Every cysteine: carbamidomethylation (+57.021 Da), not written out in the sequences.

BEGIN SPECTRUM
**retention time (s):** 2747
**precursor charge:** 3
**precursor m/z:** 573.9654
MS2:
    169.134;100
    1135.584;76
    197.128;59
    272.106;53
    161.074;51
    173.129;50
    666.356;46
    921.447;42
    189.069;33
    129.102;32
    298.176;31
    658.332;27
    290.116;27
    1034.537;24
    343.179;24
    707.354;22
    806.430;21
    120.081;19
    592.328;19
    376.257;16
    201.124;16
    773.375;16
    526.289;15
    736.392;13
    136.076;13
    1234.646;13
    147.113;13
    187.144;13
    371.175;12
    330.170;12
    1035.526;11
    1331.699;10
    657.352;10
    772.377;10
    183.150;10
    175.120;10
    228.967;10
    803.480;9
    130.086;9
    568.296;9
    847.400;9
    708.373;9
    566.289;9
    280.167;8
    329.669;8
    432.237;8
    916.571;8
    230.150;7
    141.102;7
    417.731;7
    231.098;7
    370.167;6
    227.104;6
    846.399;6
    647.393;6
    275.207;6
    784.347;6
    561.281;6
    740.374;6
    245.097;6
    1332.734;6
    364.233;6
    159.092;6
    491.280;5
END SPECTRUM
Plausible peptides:
  GMTVPVTLDVDTDTKK: 99%
Chemical formula: C73H126N18O27S
Precursor mass error: -1.0 ppm
Bonds covered: 14 of 15
Observed mass: 1718.874 Da
Order not shown by the fragments: G1-M2
Matched peaks: 147.113 -> y1; 275.207 -> y2; 376.257 -> y3; 491.280 -> y4; 592.328 -> y5; 707.354 -> y6; 806.430 -> y7; 921.447 -> y8; 1034.537 -> y9; 1135.584 -> y10; 568.296 -> y10++; 1234.646 -> y11; 1331.699 -> y12; 666.356 -> y12++; 189.069 -> b2; 290.116 -> b3; 129.102 -> y1-H2O; 130.086 -> y1-NH3; 657.352 -> y12-H2O++; 272.106 -> b3-H2O; 371.175 -> b4-H2O; 161.074 -> a2; 169.134 -> internal VP-CO; 173.129 -> internal TV-CO; 197.128 -> internal VP; 201.124 -> internal TV; 230.150 -> internal TK; 280.167 -> internal TVP-H2O; 298.176 -> internal TVP; 526.289 -> internal PVTLD

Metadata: Experimental condition: organism: Metallosphaera javensis and Candidatus Micrarchaeota ARM-1; material: whole cells; treatment: co-culture with symbiont ARM-1. Protease used: trypsin. Fragmentation was carried out by HCD, with Orbitrap Exploris 480 as the instrument.